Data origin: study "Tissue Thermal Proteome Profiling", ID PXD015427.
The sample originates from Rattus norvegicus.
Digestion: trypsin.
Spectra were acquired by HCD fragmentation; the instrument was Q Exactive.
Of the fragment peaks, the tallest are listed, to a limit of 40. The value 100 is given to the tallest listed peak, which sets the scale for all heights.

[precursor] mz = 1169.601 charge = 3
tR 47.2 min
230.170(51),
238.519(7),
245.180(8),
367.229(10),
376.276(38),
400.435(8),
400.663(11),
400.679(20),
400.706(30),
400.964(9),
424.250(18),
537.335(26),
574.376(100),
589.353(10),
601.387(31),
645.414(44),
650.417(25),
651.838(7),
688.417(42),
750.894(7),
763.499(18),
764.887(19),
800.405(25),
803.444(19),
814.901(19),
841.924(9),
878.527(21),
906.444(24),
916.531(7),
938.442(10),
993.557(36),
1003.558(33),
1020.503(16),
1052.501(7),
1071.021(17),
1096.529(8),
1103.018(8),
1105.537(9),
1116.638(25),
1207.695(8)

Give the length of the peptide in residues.
25 residues.

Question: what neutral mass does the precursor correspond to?
3505.781 Da, found by subtracting 1.00728 from the m/z and multiplying the difference by 3.

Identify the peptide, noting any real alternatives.
1. (tmt)-EAPK(tmt)EEC(cam)PEAM(ox)EVETSVISIDSPQK(tmt) | near certain

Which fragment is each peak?
y1 at 376.276 | y3 at 601.387 | y4 at 688.417 | y5 at 803.444 | y6 at 916.531 | y7 at 1003.558 | y8 at 1116.638 | b7²⁺ at 651.838 | b9²⁺ at 764.887 | b10²⁺ at 800.405 | b12²⁺ at 938.442 | b14²⁺ at 1052.501 | b15²⁺ at 1103.018 | whole tag at 230.170

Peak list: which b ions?
b7, b9, b10, b12, b14 and b15.

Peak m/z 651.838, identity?
You are looking at b7²⁺ at m/z 651.838, which corresponds to the first 7 residues (EAPKEEC), charge 2+.

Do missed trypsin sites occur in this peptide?
Yes, 1: after K4.

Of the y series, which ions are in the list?
y1, y3, y4, y5, y6, y7 and y8.